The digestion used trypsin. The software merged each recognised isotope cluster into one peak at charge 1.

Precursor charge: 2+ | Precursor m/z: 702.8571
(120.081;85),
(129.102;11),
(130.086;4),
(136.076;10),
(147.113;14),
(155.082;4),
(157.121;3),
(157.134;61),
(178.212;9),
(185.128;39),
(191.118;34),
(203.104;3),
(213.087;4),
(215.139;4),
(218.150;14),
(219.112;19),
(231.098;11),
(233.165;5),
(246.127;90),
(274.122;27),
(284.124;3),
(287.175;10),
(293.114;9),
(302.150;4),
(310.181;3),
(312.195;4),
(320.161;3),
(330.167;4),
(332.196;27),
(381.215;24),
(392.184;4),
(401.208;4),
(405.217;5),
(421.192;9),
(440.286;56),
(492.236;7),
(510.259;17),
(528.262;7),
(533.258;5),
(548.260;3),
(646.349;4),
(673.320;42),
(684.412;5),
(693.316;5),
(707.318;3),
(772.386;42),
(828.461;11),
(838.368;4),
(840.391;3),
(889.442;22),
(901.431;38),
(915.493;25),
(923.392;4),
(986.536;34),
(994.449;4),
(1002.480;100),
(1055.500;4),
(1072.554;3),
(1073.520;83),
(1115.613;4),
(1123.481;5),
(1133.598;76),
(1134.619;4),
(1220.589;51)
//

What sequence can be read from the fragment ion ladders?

Charge 2+ and m/z 702.8571 put the neutral mass of the precursor at 1403.700 Da.

y series, read from the C-terminus, beginning at water plus a proton (19.018):
y1 147.113: +128.095 = K
y2 218.150: +71.037 = A
y3 381.215: +163.065 = Y
y4 510.259: +129.044 = E
y5 673.320: +163.061 = Y
y6 772.386: +99.066 = V
y7 901.431: +129.045 = E
y8 1002.480: +101.049 = T
y9 1073.520: +71.040 = A
y10 1220.589: +147.069 = F
From the final y ion to the whole peptide (MH+): 184.12 = tentatively A + L/I, order unknown

b-ion series, N-terminus onward, starting at 1.007 (a proton):
b2 185.128: +184.121 = tentatively A + L/I, order unknown
b3 332.196: +147.068 = F

Together the steps give [184.121 Da]FATEVYEYAK, with each open stretch written as its mass.

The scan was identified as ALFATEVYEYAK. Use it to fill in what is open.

184.121: AL, 184.121 by calculation
Calculated mass 1403.697 Da; observed 1403.700 Da.

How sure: 0.99
Assignments: 120.081 [imm F]; 129.102 [y1-H2O]; 130.086 [y1-NH3]; 136.076 [imm Y]; 147.113 [y1]; 157.134 [a2]; 185.128 [b2]; 191.118 [FA-CO internal]; 203.104 [TE-CO internal]; 213.087 [TE-H2O internal]; 218.150 [y2]; 219.112 [FA internal]; 231.098 [TE internal]; 293.114 [YE internal]; 302.150 [FAT-H2O internal]; 320.161 [FAT internal]; 330.167 [TEV internal]; 332.196 [b3]; 381.215 [y3]; 392.184 [EVY internal]; 510.259 [y4]; 528.262 [y9-H2O²⁺]; 673.320 [y5]; 772.386 [y6]; 901.431 [y7]; 1002.480 [y8]; 1055.500 [y9-H2O]; 1073.520 [y9]; 1220.589 [y10]